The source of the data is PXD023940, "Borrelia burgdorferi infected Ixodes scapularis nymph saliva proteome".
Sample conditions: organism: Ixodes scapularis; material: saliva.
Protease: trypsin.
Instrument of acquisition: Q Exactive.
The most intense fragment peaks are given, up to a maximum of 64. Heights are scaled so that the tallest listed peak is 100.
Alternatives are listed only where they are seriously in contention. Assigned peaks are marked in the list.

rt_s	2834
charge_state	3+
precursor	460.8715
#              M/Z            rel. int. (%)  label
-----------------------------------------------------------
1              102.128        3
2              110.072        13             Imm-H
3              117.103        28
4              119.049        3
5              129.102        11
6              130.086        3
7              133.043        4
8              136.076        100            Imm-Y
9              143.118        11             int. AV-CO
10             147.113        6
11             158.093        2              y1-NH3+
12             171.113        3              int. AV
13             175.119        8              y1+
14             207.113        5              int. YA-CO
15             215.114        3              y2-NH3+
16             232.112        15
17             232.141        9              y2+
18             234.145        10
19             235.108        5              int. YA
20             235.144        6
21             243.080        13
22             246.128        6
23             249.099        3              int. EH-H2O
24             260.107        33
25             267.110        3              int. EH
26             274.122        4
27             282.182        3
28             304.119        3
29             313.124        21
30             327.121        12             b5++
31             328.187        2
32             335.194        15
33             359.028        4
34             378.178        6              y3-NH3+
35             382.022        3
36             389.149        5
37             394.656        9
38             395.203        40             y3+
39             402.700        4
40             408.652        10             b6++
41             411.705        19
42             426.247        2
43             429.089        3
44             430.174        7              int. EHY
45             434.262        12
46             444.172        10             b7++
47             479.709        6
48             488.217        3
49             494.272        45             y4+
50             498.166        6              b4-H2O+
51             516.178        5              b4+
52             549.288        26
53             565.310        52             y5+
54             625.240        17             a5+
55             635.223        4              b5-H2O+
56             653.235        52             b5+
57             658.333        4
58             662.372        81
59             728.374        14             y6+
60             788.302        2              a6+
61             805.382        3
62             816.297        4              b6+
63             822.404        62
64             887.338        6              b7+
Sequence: C(pyrocam)DKEHYAVYGR
Reliability: likely
Also possible: -
Measured neutral mass: 1379.593 Da